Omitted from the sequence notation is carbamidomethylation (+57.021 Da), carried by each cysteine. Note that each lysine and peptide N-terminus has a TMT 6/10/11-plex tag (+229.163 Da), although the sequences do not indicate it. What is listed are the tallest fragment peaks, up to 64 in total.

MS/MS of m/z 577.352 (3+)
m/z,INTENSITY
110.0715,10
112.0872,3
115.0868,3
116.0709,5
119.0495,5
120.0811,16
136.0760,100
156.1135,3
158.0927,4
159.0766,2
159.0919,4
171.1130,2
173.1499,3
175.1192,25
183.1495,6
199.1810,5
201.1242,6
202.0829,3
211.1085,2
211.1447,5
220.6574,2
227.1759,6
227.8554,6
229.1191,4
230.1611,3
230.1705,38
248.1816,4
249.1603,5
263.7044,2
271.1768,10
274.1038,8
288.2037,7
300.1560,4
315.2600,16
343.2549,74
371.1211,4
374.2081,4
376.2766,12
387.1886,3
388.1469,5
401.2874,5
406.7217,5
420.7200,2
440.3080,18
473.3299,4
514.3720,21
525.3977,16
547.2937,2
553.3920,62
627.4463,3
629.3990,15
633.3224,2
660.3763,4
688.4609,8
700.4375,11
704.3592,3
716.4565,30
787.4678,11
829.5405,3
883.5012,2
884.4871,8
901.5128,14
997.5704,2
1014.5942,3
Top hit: IPIYLNSADLILR (prob. 99%)
Monoisotopic mass: 1729.0341 Da | Source protein: TIM2 protein (timeout, Q9NAX2) | Protein positions: 1096-1108 | Protein's organism: Drosophila melanogaster | Residues whose order the peaks leave open: none
Annotated peaks:
175.1192	y1
288.2037	y2
401.2874	y3
514.3720	y4
629.3990	y5
700.4375	y6
787.4678	y7
901.5128	y8
1014.5942	y9
343.2549	b1
440.3080	b2
553.3920	b3
716.4565	b4
829.5405	b5
158.0927	y1-NH3
271.1768	y2-NH3
883.5012	y8-H2O
884.4871	y8-NH3
997.5704	y9-NH3
315.2600	a1
525.3977	a3
688.4609	a4
159.0766	internal-SA
183.1495	internal-PI-CO
199.1810	internal-LI-CO
201.1242	internal-DL-CO
202.0829	internal-NS
211.1447	internal-PI
227.1759	internal-LI
229.1191	internal-DL
274.1038	internal-SAD
300.1560	internal-ADL
374.2081	internal-PIY
387.1886	internal-SADL
388.1469	internal-NSAD
112.0872	immonium R-NH3
136.0760	immonium Y
230.1705	tag ion

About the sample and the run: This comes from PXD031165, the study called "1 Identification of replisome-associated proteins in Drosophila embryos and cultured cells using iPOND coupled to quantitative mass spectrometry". The sample was sourced from Drosophila melanogaster. Proteolysis: trypsin. Fragmentation mode: HCD.